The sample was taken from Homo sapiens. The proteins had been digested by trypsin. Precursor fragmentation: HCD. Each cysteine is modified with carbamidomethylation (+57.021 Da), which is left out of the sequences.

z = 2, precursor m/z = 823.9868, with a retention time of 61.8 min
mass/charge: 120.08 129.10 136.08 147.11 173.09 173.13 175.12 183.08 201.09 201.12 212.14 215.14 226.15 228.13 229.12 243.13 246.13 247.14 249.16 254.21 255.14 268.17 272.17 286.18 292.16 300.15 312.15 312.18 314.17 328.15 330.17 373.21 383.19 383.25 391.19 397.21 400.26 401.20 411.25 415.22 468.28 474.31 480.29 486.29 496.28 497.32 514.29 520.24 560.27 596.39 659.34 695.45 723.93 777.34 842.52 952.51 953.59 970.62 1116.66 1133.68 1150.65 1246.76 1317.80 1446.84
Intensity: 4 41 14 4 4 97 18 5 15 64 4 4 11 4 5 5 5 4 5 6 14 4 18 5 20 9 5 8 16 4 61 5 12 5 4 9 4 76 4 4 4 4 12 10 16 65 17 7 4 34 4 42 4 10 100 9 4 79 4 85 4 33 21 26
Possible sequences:
#1 TVEALYKFVVPKPR (confident)
PTMs: none
Calculated monoisotopic mass: 1645.9556 Da
Precursor mass error: +2.1 ppm
Cleavages seen: 12 of 13
Measured neutral mass: 1645.959 Da
Fragment assignments: {"immonium F": 120.08, "immonium Y": 136.08, "int EA-CO": 173.09, "a2": 173.13, "y1": 175.12, "int EA-H2O": 183.08, "int EA": 201.09, "b2": 201.12, "int PK": 226.15, "int VE": 229.12, "int FV": 247.14, "y2-NH3": 255.14, "y2": 272.17, "int YK": 292.16, "int VEA": 300.15, "b3-H2O": 312.15, "int EAL": 314.17, "b3": 330.17, "a4": 373.21, "b4-H2O": 383.19, "y3": 400.26, "b4": 401.20, "int KFVV": 474.31, "y4-NH3": 480.29, "a5": 486.29, "b5-H2O": 496.28, "y4": 497.32, "b5": 514.29, "y5": 596.39, "b6-H2O": 659.34, "y6": 695.45, "y12^2": 723.93, "y7": 842.52, "b8": 952.51, "y8-NH3": 953.59, "y8": 970.62, "y9-NH3": 1116.66, "y9": 1133.68, "b10": 1150.65, "y10": 1246.76, "y11": 1317.80, "y12": 1446.84}